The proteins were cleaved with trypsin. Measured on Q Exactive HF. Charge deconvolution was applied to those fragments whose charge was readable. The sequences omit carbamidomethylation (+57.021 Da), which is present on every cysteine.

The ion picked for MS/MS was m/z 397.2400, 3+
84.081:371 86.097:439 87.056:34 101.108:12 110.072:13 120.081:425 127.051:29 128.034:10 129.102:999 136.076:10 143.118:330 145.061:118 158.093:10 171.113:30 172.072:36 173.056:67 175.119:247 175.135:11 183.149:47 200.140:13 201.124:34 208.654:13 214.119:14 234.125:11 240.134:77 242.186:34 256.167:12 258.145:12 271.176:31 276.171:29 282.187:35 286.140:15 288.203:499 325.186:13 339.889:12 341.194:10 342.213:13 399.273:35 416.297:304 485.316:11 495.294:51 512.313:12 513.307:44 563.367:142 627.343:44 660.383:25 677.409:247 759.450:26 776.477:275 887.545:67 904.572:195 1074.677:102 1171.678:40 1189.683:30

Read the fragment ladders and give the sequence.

Converting the precursor at m/z 397.2400 (3+) to neutral mass gives 1188.698 Da.

y ions in order from the C-terminus, measured from water plus a proton (19.018):
y1 175.119: +156.101 = R
y2 288.203: +113.084 = L/I
y3 416.297: +128.094 = K
y4 563.367: +147.070 = F
y5 677.409: +114.042 = N
y6 776.477: +99.068 = V
y7 904.572: +128.095 = K
y9 1074.677: +170.105 = a gap that could be A + V, or G + L/I
The whole peptide (MH+) lies 115.03 above the last y ion, matching possibly D

b ladder from the N-terminus, baseline proton = 1.007:
b2 173.056: +172.049 = a gap that could be D + G
b3 286.140: +113.084 = L/I
b5 513.307: +227.167 = a gap that could be K + V
b6 627.343: +114.036 = N

Across the two ladders, b 173.056 to the complement of y 1074.677: 57.02 = G

Result: [gap 115.03]GLKVNFKLR, incomplete where a mass is shown. Any L could be I.

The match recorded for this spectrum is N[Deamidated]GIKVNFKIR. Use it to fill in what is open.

The gap of 115.03 is N[Deamidated], calculated 115.027.
Calculated mass 1188.698 Da; observed 1188.698 Da.

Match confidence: 0.99
Peak labels:
immonium K-17: 84.081
immonium L/I: 86.097
immonium N: 87.056
immonium K: 101.108
immonium F: 120.081
int GI-28: 143.118
a2: 145.061
y1-17: 158.093
int GI: 171.113
b2: 173.056
y1: 175.119
y3-17^2: 200.140
y3^2: 208.654
int VN: 214.119
int IK: 242.186
a3: 258.145
y2-17: 271.176
int FK: 276.171
y4^2: 282.187
b3: 286.140
y2: 288.203
y8^3: 339.889
int KVN: 342.213
y3-17: 399.273
y3: 416.297
b5-18: 495.294
b5: 513.307
y4: 563.367
b6: 627.343
y5-17: 660.383
y5: 677.409
y6-17: 759.450
y6: 776.477
y7-17: 887.545
y7: 904.572
y9: 1074.677